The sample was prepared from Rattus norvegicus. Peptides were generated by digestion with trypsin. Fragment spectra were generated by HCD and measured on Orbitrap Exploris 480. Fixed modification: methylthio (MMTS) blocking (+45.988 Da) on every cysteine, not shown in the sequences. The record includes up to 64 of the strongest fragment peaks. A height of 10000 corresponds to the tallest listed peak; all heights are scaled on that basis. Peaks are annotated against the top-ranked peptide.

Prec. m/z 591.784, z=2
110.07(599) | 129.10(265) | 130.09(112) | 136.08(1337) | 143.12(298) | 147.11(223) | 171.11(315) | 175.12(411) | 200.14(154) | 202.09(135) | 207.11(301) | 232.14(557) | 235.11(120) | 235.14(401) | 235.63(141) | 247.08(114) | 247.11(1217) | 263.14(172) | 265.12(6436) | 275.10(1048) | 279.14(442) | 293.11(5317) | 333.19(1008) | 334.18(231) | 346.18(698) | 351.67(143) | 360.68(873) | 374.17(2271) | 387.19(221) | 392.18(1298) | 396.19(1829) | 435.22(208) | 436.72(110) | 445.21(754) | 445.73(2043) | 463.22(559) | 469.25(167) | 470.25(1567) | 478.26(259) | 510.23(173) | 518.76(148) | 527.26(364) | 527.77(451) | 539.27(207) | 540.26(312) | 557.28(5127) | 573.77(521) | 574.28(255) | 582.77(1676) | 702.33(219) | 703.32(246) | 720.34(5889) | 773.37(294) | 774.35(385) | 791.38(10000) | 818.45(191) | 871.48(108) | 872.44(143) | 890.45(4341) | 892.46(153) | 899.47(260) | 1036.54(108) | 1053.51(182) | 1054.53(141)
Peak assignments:
175.12	y1
232.14	y2
333.19	y3
470.25	y4
557.28	y5
279.14	y5 2+
720.34	y6
360.68	y6 2+
791.38	y7
396.19	y7 2+
890.45	y8
445.73	y8 2+
1053.51	y9
293.11	b2
392.18	b3
463.22	b4
539.27	y5-H2O
540.26	y5-NH3
702.33	y6-H2O
703.32	y6-NH3
351.67	y6-H2O 2+
773.37	y7-H2O
774.35	y7-NH3
387.19	y7-H2O 2+
872.44	y8-H2O
436.72	y8-H2O 2+
275.10	b2-H2O
374.17	b3-H2O
445.21	b4-H2O
265.12	a2
435.22	a4
582.77	precursor-H2O 2+
143.12	internal-VA-CO
171.11	internal-VA
235.14	internal-YV-CO
263.14	internal-YV
334.18	internal-YVA
110.07	imm(H)
136.08	imm(Y)
Leading candidate: EYVAYSHTGR
P(correct): 0.99
Alternative assignments: none
Mods: none | Matched intensity: 90% | Backbone bonds with an ion: 9 of 9 | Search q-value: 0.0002 | Precursor neutral mass: 1181.553 Da